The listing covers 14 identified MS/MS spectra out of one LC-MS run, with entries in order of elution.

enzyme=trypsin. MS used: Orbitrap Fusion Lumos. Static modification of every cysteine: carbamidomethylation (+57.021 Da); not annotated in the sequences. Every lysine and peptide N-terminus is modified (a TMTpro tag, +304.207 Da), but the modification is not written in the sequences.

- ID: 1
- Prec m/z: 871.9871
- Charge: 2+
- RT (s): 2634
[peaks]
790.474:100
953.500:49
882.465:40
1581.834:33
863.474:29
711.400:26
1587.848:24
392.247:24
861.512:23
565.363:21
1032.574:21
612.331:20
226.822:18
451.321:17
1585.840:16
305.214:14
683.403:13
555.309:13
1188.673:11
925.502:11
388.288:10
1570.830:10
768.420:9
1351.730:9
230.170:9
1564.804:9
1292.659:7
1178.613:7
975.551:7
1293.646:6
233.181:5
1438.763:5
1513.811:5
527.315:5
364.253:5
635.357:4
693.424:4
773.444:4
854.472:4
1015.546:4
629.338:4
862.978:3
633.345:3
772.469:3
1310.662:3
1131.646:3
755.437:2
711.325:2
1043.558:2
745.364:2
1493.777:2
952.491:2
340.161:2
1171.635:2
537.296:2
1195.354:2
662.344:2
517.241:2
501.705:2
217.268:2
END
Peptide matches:
  SYGVGNAPQNK (99%)
PTMs: only the fixed ones | Elemental formula: C64[13C]14H125N17[15N]4O23 | Theoretical neutral mass: 1741.9608 Da | Mass error: -0.7 ppm | Bond coverage: 10 of 10 | Order not shown by the fragments: none
Peak assignments: 305.214 [whole tag], 340.161 [PQN internal], 364.253 [a1+], 392.247 [b1+], 451.321 [y1+], 527.315 [a2+], 537.296 [b2-H2O+], 555.309 [b2+], 565.363 [y2+], 612.331 [b3+], 683.403 [a4+], 693.424 [y3+], 711.400 [b4+], 768.420 [b5+], 772.469 [y4-H2O+], 773.444 [y4-NH3+], 790.474 [y4+], 854.472 [a6+], 861.512 [y5+], 862.978 [precursor-H2O++], 863.474 [precursor-NH3++], 882.465 [b6+], 925.502 [a7+], 953.500 [b7+], 975.551 [y6+], 1015.546 [y7-NH3+], 1032.574 [y7+], 1131.646 [y8+], 1171.635 [y9-NH3+], 1178.613 [b9+], 1188.673 [y9+], 1292.659 [b10+], 1351.730 [y10+]

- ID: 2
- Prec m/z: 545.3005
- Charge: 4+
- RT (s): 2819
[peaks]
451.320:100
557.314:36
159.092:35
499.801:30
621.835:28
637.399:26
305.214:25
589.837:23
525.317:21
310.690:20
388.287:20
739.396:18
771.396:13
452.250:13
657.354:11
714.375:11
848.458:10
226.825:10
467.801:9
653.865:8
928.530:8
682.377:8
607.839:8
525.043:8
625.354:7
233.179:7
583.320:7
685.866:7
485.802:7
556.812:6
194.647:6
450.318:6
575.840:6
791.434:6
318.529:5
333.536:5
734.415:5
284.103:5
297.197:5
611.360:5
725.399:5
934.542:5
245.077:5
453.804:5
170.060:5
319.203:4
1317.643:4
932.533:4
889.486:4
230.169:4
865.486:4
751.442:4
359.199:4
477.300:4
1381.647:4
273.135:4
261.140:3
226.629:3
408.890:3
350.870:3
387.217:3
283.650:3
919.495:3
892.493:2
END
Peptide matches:
  M[Oxidation]NKDEAGGNWK (99%)
PTMs: oxidation on M1 | Elemental formula: C76[13C]21H155N19[15N]6O28S | Theoretical neutral mass: 2177.1721 Da | Mass error: +0.4 ppm | Bond coverage: 9 of 10 | Order not shown by the fragments: N2-K3
Peak assignments: 159.092 [imm(W)], 245.077 [DE internal], 305.214 [whole tag], 310.690 [y2-NH3++], 319.203 [y2++], 451.320 [y1+], 452.250 [b1+], 499.801 [b3++], 557.314 [b4++], 621.835 [b5++], 637.399 [y2+], 657.354 [b6++], 685.866 [b7++], 714.375 [b8++], 734.415 [y3-NH3+], 751.442 [y3+], 771.396 [b9++], 791.434 [y4-NH3+], 848.458 [y5-NH3+], 865.486 [y5+], 919.495 [y6-NH3+]

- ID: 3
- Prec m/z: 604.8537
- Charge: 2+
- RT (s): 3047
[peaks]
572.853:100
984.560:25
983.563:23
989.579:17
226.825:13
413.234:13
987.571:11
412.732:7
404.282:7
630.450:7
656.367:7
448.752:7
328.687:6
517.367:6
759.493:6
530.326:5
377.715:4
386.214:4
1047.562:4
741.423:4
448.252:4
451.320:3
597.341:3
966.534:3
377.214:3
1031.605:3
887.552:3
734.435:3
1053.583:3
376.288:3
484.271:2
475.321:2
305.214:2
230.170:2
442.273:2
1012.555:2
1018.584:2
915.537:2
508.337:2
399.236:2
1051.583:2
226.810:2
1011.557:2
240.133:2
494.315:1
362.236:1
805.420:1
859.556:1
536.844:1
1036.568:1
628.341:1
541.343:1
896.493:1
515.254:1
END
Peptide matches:
  VLIEQM[Oxidation]R (90%)
PTMs: oxidation on M6 | Elemental formula: C46[13C]7H94N12[15N]2O15S | Theoretical neutral mass: 1207.6919 Da | Mass error: +0.8 ppm | Bond coverage: 5 of 6 | Order not shown by the fragments: M6-R7
Peak assignments: 305.214 [whole tag], 376.288 [a1+], 386.214 [y3-CH4SO+], 404.282 [b1+], 515.254 [y4-CH4SO+], 517.367 [b2+], 572.853 [precursor-CH4SO++], 628.341 [y5-CH4SO+], 630.450 [b3+], 741.423 [y6-CH4SO+], 759.493 [b4+], 805.420 [y6+], 859.556 [a5+], 887.552 [b5+]

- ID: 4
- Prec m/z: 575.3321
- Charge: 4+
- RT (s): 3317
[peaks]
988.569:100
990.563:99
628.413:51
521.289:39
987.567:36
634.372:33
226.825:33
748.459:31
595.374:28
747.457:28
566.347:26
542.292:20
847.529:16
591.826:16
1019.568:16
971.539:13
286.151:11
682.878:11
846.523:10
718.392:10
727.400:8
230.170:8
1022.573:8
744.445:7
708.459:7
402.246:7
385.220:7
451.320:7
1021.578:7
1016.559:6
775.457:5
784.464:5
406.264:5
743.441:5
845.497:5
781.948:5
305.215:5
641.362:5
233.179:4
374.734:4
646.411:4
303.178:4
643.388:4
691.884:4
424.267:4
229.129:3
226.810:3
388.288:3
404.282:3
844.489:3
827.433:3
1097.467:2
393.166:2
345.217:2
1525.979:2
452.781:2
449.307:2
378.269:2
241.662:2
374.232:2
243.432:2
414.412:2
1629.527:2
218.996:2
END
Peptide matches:
  VELENGHVVTAHISGK (99%)
PTMs: only the fixed ones | Elemental formula: C89[13C]14H170N24[15N]4O30 | Theoretical neutral mass: 2297.2989 Da | Mass error: +0.2 ppm | Bond coverage: 11 of 15 | Order not shown by the fragments: E2-L3, N5-H7, S14-G15
Peak assignments: 305.215 [whole tag], 404.282 [b1+], 451.320 [y1+], 542.292 [b7++], 591.826 [b8++], 595.374 [y3+], 641.362 [b9++], 646.411 [b3+], 682.878 [b10-H2O++], 691.884 [b10++], 708.459 [y4+], 718.392 [b11-H2O++], 727.400 [b11++], 775.457 [b4+]
Looks chimeric with: TDLIVGAR/2 at m/z 574.85, with 303.178 [y3+], 402.246 [y4+], 521.289 [b2+], 628.413 [y6+], 634.372 [b3+], 743.441 [y7+], 747.457 [b4+], 846.523 [b5+]

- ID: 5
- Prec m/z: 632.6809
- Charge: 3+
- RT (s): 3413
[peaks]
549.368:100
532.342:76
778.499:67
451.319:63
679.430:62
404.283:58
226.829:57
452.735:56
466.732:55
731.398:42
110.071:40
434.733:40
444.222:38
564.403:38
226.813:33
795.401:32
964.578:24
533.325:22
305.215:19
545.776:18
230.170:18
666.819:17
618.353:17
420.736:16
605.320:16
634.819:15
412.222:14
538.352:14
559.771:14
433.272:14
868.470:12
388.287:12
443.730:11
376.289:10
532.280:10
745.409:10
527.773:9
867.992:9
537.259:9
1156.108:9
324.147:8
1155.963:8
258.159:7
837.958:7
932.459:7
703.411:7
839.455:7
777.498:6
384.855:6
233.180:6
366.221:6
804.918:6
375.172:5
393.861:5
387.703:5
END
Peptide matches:
  GAM[Oxidation]TNHWVDIK (99%)
PTMs: oxidation on M3 | Elemental formula: C72[13C]14H136N18[15N]4O23S | Theoretical neutral mass: 1895.0220 Da | Mass error: -0.6 ppm | Bond coverage: 7 of 10 | Order not shown by the fragments: G1-A2, M3-N5
Peak assignments: 110.071 [imm(H)], 305.215 [whole tag], 433.272 [b2+], 451.319 [y1+], 466.732 [b6++], 537.259 [NHWV internal], 559.771 [b7++], 564.403 [y2+], 666.819 [b9++], 679.430 [y3+], 731.398 [b5-CH4SO+], 778.499 [y4+], 795.401 [b5+], 932.459 [b6+], 964.578 [y5+]

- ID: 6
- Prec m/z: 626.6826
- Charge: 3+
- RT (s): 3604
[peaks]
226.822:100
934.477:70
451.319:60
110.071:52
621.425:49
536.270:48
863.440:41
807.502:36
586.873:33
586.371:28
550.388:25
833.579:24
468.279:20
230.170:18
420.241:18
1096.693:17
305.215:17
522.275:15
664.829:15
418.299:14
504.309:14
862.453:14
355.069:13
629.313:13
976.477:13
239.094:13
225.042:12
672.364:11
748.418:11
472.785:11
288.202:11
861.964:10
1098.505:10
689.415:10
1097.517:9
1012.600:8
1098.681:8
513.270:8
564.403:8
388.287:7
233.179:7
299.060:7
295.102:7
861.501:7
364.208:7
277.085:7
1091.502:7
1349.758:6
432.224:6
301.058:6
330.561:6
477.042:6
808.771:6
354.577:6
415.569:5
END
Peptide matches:
  ISGADDAHWAVK (99%)
PTMs: only the fixed ones | Elemental formula: C72[13C]14H134N18[15N]4O24 | Theoretical neutral mass: 1877.0292 Da | Mass error: -1.7 ppm | Bond coverage: 8 of 11 | Order not shown by the fragments: S2-D5
Peak assignments: 110.071 [imm(H)], 305.215 [whole tag], 418.299 [b1+], 451.319 [y1+], 472.785 [y5++], 536.270 [b8++], 550.388 [y2+], 621.425 [y3+], 629.313 [b9++], 664.829 [b10++], 748.418 [b5+], 807.502 [y4+], 863.440 [b6+], 934.477 [b7+]

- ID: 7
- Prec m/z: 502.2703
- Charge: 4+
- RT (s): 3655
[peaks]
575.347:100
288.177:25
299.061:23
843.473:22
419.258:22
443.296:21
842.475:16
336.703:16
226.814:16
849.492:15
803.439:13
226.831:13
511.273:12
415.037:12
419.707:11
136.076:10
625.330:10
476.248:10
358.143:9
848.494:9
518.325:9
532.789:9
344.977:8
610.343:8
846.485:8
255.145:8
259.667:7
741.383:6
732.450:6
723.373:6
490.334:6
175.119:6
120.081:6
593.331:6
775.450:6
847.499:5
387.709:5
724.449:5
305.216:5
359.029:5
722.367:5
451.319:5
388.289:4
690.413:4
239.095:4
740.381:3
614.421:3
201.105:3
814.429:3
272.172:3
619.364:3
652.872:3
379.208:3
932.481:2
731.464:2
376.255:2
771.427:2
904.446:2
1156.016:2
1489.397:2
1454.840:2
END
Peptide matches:
  RM[Oxidation]DDLLQGFVAQHR (99%)
PTMs: oxidation on M2 | Elemental formula: C80[13C]7H141N25[15N]2O25S | Theoretical neutral mass: 2005.0488 Da | Mass error: +1.6 ppm | Bond coverage: 9 of 13 | Order not shown by the fragments: R1-D3, A11-H13
Peak assignments: 120.081 [imm(F)], 175.119 [y1+], 305.216 [whole tag], 379.208 [y6++], 419.707 [b4++], 476.248 [b5++], 511.273 [y4+], 532.789 [b6++], 610.343 [y5+], 625.330 [b8++], 723.373 [b3+], 740.381 [y6-NH3+], 814.429 [y7+]

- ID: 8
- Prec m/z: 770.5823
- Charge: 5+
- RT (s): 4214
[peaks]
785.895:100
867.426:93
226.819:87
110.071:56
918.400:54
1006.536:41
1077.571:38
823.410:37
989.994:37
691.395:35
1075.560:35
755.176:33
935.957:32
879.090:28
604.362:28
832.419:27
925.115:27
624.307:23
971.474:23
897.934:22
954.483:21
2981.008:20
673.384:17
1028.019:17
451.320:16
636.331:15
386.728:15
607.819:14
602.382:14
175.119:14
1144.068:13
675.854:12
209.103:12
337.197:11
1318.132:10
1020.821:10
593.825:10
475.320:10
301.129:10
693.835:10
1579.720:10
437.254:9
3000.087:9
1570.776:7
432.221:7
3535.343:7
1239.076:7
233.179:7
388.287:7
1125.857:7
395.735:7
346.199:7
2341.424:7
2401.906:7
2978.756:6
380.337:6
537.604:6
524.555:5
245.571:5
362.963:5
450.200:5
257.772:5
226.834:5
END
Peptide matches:
  GIESVTDAHGYQTMLAHYGYKPEMEQER (99%)
PTMs: only the fixed ones | Elemental formula: C156[13C]14H260N40[15N]4O53S2 | Theoretical neutral mass: 3847.8795 Da | Mass error: -1.1 ppm | Bond coverage: 18 of 27 | Order not shown by the fragments: G1-I2, V5-D7, Y11-Q12, G19-Y20, P22-E25, Q26-E27
Peak assignments: 110.071 [imm(H)], 175.119 [y1+], 209.103 [AH internal], 301.129 [HY internal], 432.221 [y3+], 450.200 [GYQT internal], 475.320 [b2+], 604.362 [b3+], 607.819 [b9++], 624.307 [y12+++], 636.331 [b10++], 673.384 [b4-H2O+], 675.854 [y8++], 691.395 [b4+], 785.895 [y10++], 823.410 [b13-H2O++], 832.419 [b13++], 867.426 [y11++], 879.090 [y19+++], 897.934 [b14++], 918.400 [y7+], 935.957 [y12++], 954.483 [b15++], 971.474 [y13++], 989.994 [b16++], 1006.536 [b7+], 1028.019 [y14++], 1077.571 [b8+], 1144.068 [y16++], 1318.132 [y19++], 1570.776 [y10+]

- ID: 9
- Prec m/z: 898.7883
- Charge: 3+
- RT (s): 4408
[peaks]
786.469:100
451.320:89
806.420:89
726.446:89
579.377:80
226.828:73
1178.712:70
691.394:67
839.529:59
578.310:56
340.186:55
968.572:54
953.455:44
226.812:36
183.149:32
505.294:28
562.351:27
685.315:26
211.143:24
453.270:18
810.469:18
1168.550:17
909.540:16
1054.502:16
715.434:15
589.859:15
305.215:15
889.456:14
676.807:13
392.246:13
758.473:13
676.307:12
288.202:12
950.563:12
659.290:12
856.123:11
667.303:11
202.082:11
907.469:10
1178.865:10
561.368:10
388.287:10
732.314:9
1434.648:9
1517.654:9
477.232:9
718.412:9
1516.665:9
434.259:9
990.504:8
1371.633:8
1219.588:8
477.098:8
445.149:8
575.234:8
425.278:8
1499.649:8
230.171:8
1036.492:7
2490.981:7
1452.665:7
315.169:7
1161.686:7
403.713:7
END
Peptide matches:
  SGEIDM[Oxidation]TNNSM[Oxidation]PIELFQK (99%)
PTMs: oxidation on M6 and oxidation on M11 | Elemental formula: C103[13C]14H190N24[15N]4O39S2 | Theoretical neutral mass: 2693.3537 Da | Mass error: -4.0 ppm | Bond coverage: 13 of 17 | Order not shown by the fragments: G2-E3, N9-M11, P12-I13
Peak assignments: 183.149 [PI-CO internal], 202.082 [NS internal], 211.143 [PI internal], 305.215 [whole tag], 340.186 [PIE internal], 392.246 [b1+], 451.320 [y1+], 453.270 [PIEL internal], 561.368 [y2-H2O+], 562.351 [y2-NH3+], 578.310 [b3+], 579.377 [y2+], 589.859 [y7++], 691.394 [b4+], 726.446 [y3+], 806.420 [b5+], 839.529 [y4+], 889.456 [b6-CH4SO+], 950.563 [y5-H2O+], 953.455 [b6+], 968.572 [y5+], 990.504 [b7-CH4SO+], 1036.492 [b7-H2O+], 1054.502 [b7+], 1161.686 [y7-NH3+], 1168.550 [b8+], 1178.712 [y7+], 1452.665 [b11-CH4SO+], 1516.665 [b11+]

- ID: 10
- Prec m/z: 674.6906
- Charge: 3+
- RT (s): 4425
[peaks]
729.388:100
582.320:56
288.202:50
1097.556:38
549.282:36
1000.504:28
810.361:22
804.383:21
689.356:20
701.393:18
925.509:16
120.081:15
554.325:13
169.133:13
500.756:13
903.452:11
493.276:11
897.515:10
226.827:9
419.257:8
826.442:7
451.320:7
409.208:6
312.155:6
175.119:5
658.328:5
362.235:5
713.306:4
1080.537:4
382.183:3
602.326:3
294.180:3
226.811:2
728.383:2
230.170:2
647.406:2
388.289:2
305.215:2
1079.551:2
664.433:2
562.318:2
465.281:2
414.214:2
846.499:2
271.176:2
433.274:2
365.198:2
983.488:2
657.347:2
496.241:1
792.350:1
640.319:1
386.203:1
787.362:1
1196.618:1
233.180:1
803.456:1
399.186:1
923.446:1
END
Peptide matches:
  GGYFPVPPVDSAQDIR (99%)
PTMs: only the fixed ones | Elemental formula: C86[13C]7H141N21[15N]2O27 | Theoretical neutral mass: 2021.0543 Da | Mass error: -2.1 ppm | Bond coverage: 13 of 15 | Order not shown by the fragments: A12-D14
Peak assignments: 120.081 [imm(F)], 175.119 [y1+], 271.176 [y2-NH3+], 288.202 [y2+], 294.180 [PVP internal], 305.215 [whole tag], 312.155 [PVD internal], 362.235 [b1+], 386.203 [y3-NH3+], 399.186 [PVDS internal], 409.208 [PPVD internal], 419.257 [b2+], 496.241 [PPVDS internal], 500.756 [y9++], 549.282 [y10++], 554.325 [a3+], 582.320 [b3+], 602.326 [y5+], 689.356 [y6+], 701.393 [a4+], 729.388 [b4+], 787.362 [y7-NH3+], 804.383 [y7+], 826.442 [b5+], 897.515 [a6+], 903.452 [y8+], 925.509 [b6+], 1000.504 [y9+], 1079.551 [y10-H2O+], 1080.537 [y10-NH3+], 1097.556 [y10+], 1196.618 [y11+]

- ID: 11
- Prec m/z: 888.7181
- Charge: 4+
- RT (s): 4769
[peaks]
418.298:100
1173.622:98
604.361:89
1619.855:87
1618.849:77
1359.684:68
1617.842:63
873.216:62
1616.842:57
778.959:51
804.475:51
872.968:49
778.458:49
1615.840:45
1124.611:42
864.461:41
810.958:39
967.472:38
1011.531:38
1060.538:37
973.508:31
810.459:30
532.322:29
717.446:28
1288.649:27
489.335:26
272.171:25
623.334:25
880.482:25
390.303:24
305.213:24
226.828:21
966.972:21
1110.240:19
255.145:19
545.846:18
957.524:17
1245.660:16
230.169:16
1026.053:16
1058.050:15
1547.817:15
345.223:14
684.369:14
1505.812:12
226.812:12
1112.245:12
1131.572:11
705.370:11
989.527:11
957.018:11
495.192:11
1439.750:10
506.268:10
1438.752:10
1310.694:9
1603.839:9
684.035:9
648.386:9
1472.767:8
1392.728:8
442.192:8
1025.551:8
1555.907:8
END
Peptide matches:
  ITESEFLWQHNQDPM[Oxidation]AVDKLAEGIR (90%)
PTMs: oxidation on M15 | Elemental formula: C145[13C]14H249N37[15N]4O48S | Theoretical neutral mass: 3550.8375 Da | Mass error: +1.6 ppm | Bond coverage: 10 of 24 | Order not shown by the fragments: T2-E3, S4-E5, H10-D13, P14-D18, K19-E22, G23-R25
Peak assignments: 305.213 [whole tag], 345.223 [y3+], 390.303 [a1+], 418.298 [b1+], 545.846 [y7++], 648.386 [b3+], 705.370 [y16+++], 778.458 [y12-CH4SO++], 778.959 [y12-CH4SO++ 13C], 810.459 [y12++], 810.958 [y12++ 13C], 864.461 [b5+], 966.972 [b13++], 967.472 [b13++ 13C], 1011.531 [b6+], 1124.611 [b7+], 1310.694 [b8+], 1438.752 [b9+], 1439.750 [b9+ 13C], 1555.907 [y12-CH4SO+]
Looks chimeric with: IADLSPTNEFIPR/2 at m/z 888.99, with 272.171 [y2+], 489.335 [b2+], 532.322 [y4+], 604.361 [b3+], 717.446 [b4+], 804.475 [b5+], 973.508 [y8+], 1060.538 [y9+], 1173.622 [y10+], 1245.660 [b9+], 1288.649 [y11+], 1359.684 [y12+], 1392.728 [b10+], 1505.812 [b11+]

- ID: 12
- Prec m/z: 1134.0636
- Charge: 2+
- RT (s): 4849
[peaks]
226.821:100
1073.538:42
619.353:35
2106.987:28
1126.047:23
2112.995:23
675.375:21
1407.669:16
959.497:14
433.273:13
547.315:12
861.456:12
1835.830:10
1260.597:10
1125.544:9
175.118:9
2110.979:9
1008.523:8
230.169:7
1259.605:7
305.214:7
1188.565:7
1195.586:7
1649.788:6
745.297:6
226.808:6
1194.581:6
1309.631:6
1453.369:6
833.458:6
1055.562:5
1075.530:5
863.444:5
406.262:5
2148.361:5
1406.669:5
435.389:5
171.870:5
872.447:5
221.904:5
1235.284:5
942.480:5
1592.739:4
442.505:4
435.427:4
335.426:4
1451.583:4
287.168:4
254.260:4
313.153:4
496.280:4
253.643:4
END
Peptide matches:
  QNQWFADNPGMSELGLR (99%)
PTMs: only the fixed ones | Elemental formula: C93[13C]7H152N26[15N]2O30S | Theoretical neutral mass: 2266.1125 Da | Mass error: +0.0 ppm | Bond coverage: 9 of 16 | Order not shown by the fragments: P9-L16
Peak assignments: 175.118 [y1+], 305.214 [whole tag], 433.273 [b1+], 547.315 [b2+], 675.375 [b3+], 833.458 [a4+], 861.456 [b4+], 942.480 [y9-NH3+], 959.497 [y9+], 1008.523 [b5+], 1073.538 [y10+], 1125.544 [precursor-NH3++], 1126.047 [precursor-NH3++ 13C], 1188.565 [y11+], 1194.581 [b7+], 1195.586 [b7+ 13C], 1259.605 [y12+], 1406.669 [y13+], 1592.739 [y14+]

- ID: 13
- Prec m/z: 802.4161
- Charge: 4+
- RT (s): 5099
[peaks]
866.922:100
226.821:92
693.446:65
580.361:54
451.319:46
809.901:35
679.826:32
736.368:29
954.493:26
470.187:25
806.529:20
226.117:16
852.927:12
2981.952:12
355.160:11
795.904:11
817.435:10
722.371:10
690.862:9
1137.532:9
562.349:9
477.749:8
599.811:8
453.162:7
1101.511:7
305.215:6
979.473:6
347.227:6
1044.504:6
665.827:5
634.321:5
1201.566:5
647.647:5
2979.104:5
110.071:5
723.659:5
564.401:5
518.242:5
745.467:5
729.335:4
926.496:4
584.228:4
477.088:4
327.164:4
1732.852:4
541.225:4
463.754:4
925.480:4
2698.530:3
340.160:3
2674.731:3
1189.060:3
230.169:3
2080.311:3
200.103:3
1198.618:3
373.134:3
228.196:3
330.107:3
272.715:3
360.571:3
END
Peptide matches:
  SPVNDHPFCLFNPQEDAQILEK (99%)
PTMs: only the fixed ones | Elemental formula: C131[13C]14H222N32[15N]4O43S | Theoretical neutral mass: 3205.6363 Da | Mass error: -0.3 ppm | Bond coverage: 13 of 21 | Order not shown by the fragments: S1-D5, P7-F8, P13-Q14, E15-D16, A17-Q18
Peak assignments: 110.071 [imm(H)], 200.103 [AQ internal], 226.117 [PQ internal], 305.215 [whole tag], 340.160 [NPQ internal], 347.227 [y3++], 355.160 [PQE internal], 373.134 [QED internal], 451.319 [y1+], 470.187 [PQED internal], 477.749 [b6++], 518.242 [PFCL internal], 541.225 [PQEDA internal], 562.349 [y2-H2O+], 580.361 [y2+], 599.811 [b8++], 679.826 [b9++], 693.446 [y3+], 736.368 [b10++], 806.529 [y4+], 809.901 [b11++], 817.435 [b5+], 866.922 [b12++], 926.496 [a6+], 954.493 [b6+], 979.473 [b14++], 1101.511 [b16++], 1198.618 [b8+], 1732.852 [b12+]

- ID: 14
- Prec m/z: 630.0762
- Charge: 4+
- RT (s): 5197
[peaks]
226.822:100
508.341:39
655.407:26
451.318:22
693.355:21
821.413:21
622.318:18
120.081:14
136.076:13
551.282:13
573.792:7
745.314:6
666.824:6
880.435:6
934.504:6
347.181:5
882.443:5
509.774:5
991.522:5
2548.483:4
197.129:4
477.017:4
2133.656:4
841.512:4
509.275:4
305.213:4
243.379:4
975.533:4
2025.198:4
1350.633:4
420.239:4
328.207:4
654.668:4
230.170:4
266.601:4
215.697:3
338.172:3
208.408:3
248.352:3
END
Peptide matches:
  MDAAQLTEEGYYSVFGK (99%)
PTMs: only the fixed ones | Elemental formula: C101[13C]14H175N21[15N]4O35S | Theoretical neutral mass: 2516.2754 Da | Mass error: +0.1 ppm | Bond coverage: 9 of 16 | Order not shown by the fragments: M1-D2, T7-Y12, S13-V14
Peak assignments: 120.081 [imm(F)], 136.076 [imm(Y)], 305.213 [whole tag], 328.207 [y3++], 451.318 [y1+], 508.341 [y2+], 551.282 [b2+], 622.318 [b3+], 655.407 [y3+], 693.355 [b4+], 821.413 [b5+], 841.512 [y5+], 934.504 [b6+]